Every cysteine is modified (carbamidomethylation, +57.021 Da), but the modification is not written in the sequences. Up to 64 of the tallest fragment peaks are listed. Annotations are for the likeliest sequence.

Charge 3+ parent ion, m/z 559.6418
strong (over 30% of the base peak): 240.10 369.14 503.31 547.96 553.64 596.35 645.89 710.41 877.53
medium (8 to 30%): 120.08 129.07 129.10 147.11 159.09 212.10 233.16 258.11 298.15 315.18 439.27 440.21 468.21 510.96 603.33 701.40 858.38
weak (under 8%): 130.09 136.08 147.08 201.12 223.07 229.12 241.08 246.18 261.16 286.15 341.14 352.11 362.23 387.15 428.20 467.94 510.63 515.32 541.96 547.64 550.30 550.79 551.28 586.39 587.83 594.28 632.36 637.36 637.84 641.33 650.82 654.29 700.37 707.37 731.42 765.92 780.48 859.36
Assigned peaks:
| m/z | ion |
|---|---|
| 147.11 | y1 |
| 246.18 | y2 |
| 586.39 | y5 |
| 362.23 | y6²⁺ |
| 877.53 | y8 |
| 439.27 | y8²⁺ |
| 503.31 | y9²⁺ |
| 596.35 | y10²⁺ |
| 645.89 | y11²⁺ |
| 710.41 | y12²⁺ |
| 258.11 | b2 |
| 387.15 | b3 |
| 129.10 | y1-H2O |
| 130.09 | y1-NH3 |
| 587.83 | y10-NH3²⁺ |
| 701.40 | y12-H2O²⁺ |
| 765.92 | y13-NH3²⁺ |
| 240.10 | b2-H2O |
| 369.14 | b3-H2O |
| 468.21 | b4-H2O |
| 654.29 | b5-H2O |
| 594.28 | b10-H2O²⁺ |
| 650.82 | b11-H2O²⁺ |
| 707.37 | b12-H2O²⁺ |
| 553.64 | parent-H2O³⁺ |
| 201.12 | EV-CO internal |
| 229.12 | EV internal |
| 286.15 | VW internal |
| 315.18 | WK internal |
| 159.09 | imm(W) |
Proposed sequence: EQEVWKPGHNILVK
Estimated confidence: high, 99%
Mods: none; Calculated monoisotopic mass: 1675.9046 Da; Mass error: -0.6 ppm; Order not fixed by the main ion series: E1-Q2, P7-G8, N10-L12

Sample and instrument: Experimental condition: run type: standard. Peptides were fragmented with HCD. No biological sample was used; the peptides were synthesised.